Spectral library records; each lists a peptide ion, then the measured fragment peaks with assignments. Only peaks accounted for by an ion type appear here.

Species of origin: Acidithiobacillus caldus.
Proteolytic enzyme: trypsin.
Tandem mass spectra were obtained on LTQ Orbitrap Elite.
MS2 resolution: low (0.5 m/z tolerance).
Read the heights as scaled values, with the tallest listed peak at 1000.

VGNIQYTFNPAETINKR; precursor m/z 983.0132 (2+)
356.23 <68> "a4"
384.23 <47> "b4"
417.33 <81> "y3"
495.30 <89> "b5-NH3"
530.35 <43> "y4"
614.46 <64> "y5-NH3"
631.48 <352> "y5"
632.51 <68> "y5 M+1"
658.38 <135> "b6-NH3"
758.45 <86> "b7-H2O"
760.51 <124> "y6"
791.54 <117> "y13++"
831.58 <61> "y7"
848.04 <95> "y14++"
905.56 <145> "b8-H2O"
928.63 <1000> "y8"
929.60 <347> "y8 M+1"
974.05 <245> "parent-H2O++"
1020.59 <120> "b9-NH3"
1025.64 <57> "y9-NH3"
1037.68 <65> "b9"
1038.55 <39> "b9 M+1"
1042.66 <649> "y9"
1043.66 <222> "y9 M+1"
1172.64 <57> "y10-NH3"
1189.71 <567> "y10"
1190.68 <198> "y10 M+1"
1273.72 <74> "y11-NH3"
1290.77 <723> "y11"
1291.75 <378> "y11 M+1"
1316.81 <60> "b12-H2O"
1334.72 <52> "b12"
1436.82 <66> "y12-NH3"
1437.81 <46> "y12-NH3 M+1"
1453.78 <578> "y12"
1454.81 <279> "y12 M+1"
1564.81 <83> "y13-NH3"
1581.84 <184> "y13"
1582.90 <150> "y13 M+1"
Conf.: 99%

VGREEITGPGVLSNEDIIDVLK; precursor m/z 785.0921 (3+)
474.33 <270> "y4"
475.39 <70> "y4 M+1"
498.77 <74> "b10++"
539.38 <109> "b11-H2O++"
548.35 <515> "b11++"
587.41 <115> "y5"
604.90 <521> "b12++"
629.97 <144> "y11++"
639.39 <156> "b13-H2O++"
648.43 <159> "b13++"
684.43 <123> "b6"
705.37 <81> "b14++"
756.48 <222> "y14++"
767.46 <327> "b7-H2O"
815.54 <361> "y7"
827.47 <114> "b16++"
842.51 <141> "b8"
843.49 <88> "b8 M+1"
884.05 <120> "b17++"
940.55 <183> "b18++"
944.60 <104> "y8"
945.64 <79> "y8 M+1"
996.58 <159> "b10"
998.06 <102> "b19++"
1047.59 <179> "b20++"
1058.62 <373> "y9"
1059.65 <122> "y9 M+1"
1095.62 <250> "b11"
1104.13 <110> "b21++"
1128.59 <122> "y10-NH3"
1145.66 <1000> "y10"
1146.66 <327> "y10 M+1"
1258.77 <449> "y11"
1259.72 <58> "y11 M+1"
Conf.: 99%

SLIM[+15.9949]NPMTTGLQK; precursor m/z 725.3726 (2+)
314.11 <144> "b3"
388.12 <46> "y3"
428.22 <74> "y4-NH3"
444.21 <51> "b4-NH3"
445.24 <288> "y4"
446.21 <102> "y4 M+1"
461.30 <220> "b4"
546.33 <278> "y5"
557.26 <87> "b5-H2O"
558.23 <141> "b5-NH3"
568.72 <260> "y10++"
575.27 <233> "b5"
625.33 <1000> "y11++"
647.36 <223> "y6"
648.29 <109> "y6 M+1"
716.35 <559> "parent-H2O++"
803.32 <101> "b7"
858.44 <91> "y8-NH3"
875.48 <809> "y8"
876.44 <449> "y8 M+1"
904.46 <77> "b8"
989.46 <463> "y9"
990.46 <261> "y9 M+1"
1005.46 <338> "b9"
1006.51 <70> "b9 M+1"
1062.48 <83> "b10"
1136.43 <599> "y10"
1137.51 <231> "y10 M+1"
1175.50 <140> "b11"
1249.47 <116> "y11"
1303.54 <104> "b12"
Conf.: 99%

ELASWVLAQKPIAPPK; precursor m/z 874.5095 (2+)
341.18 <694> "y3"
395.22 <56> "y4-NH3"
412.27 <108> "y4"
525.28 <62> "y5"
569.32 <157> "b5-H2O"
581.35 <469> "y11++"
587.34 <117> "b5"
622.43 <696> "y6"
623.43 <149> "y6 M+1"
668.35 <320> "b6-H2O"
686.39 <308> "b6"
717.97 <183> "y13++"
750.47 <454> "y7"
781.55 <216> "b7-H2O"
799.48 <161> "b7"
861.63 <198> "y8-NH3"
865.50 <933> "parent-H2O++"
949.63 <921> "y9"
950.68 <401> "y9 M+1"
980.56 <108> "b9-H2O"
998.57 <238> "b9"
999.54 <79> "b9 M+1"
1062.71 <1000> "y10"
1063.72 <479> "y10 M+1"
1126.66 <190> "b10"
1161.65 <230> "y11"
1336.73 <51> "b12"
1347.83 <85> "y12"
1407.79 <772> "b13"
1408.78 <468> "b13 M+1"
Conf.: 99%